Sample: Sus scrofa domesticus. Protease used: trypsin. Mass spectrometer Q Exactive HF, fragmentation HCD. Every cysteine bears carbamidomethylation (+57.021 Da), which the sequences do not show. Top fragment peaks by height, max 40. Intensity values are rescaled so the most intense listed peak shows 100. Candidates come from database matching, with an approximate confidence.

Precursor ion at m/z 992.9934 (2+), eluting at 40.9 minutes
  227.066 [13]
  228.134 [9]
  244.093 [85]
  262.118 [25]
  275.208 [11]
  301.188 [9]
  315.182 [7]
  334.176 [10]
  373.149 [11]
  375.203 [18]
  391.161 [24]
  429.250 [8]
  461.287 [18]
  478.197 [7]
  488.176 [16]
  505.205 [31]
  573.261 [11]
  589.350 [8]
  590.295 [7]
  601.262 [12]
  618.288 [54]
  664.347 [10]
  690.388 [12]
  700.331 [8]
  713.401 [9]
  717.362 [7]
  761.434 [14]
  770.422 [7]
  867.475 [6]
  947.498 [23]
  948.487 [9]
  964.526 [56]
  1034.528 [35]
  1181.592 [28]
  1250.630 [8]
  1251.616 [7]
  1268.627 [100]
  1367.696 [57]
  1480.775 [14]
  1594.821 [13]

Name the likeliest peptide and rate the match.
DQFNLVSFSGEATQWKK
Confidence: 99%

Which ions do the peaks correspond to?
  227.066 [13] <b2-NH3>
  228.134 [9] <internal-NL>
  244.093 [85] <b2>
  262.118 [25] <internal-FN>
  275.208 [11] <y2>
  301.188 [9] <unknown>
  315.182 [7] <internal-WK>
  334.176 [10] <internal-VSF>
  373.149 [11] <b3-H2O>
  375.203 [18] <internal-FNL>
  391.161 [24] <b3>
  429.250 [8] <unknown>
  461.287 [18] <y3>
  478.197 [7] <unknown>
  488.176 [16] <b4-NH3>
  505.205 [31] <b4>
  573.261 [11] <unknown>
  589.350 [8] <y4>
  590.295 [7] <a5>
  601.262 [12] <b5-NH3>
  618.288 [54] <b5>
  664.347 [10] <unknown>
  690.388 [12] <y5>
  700.331 [8] <b6-NH3>
  713.401 [9] <unknown>
  717.362 [7] <b6>
  761.434 [14] <y6>
  770.422 [7] <unknown>
  867.475 [6] <unknown>
  947.498 [23] <y8>
  948.487 [9] <unknown>
  964.526 [56] <unknown>
  1034.528 [35] <y9>
  1181.592 [28] <y10>
  1250.630 [8] <unknown>
  1251.616 [7] <unknown>
  1268.627 [100] <y11>
  1367.696 [57] <y12>
  1480.775 [14] <y13>
  1594.821 [13] <y14>

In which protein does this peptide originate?
Inter-alpha-trypsin inhibitor heavy chain 4 (A0A8D1VGB0), residues 385 to 401; the same sequence is also encoded elsewhere (other genes: 17).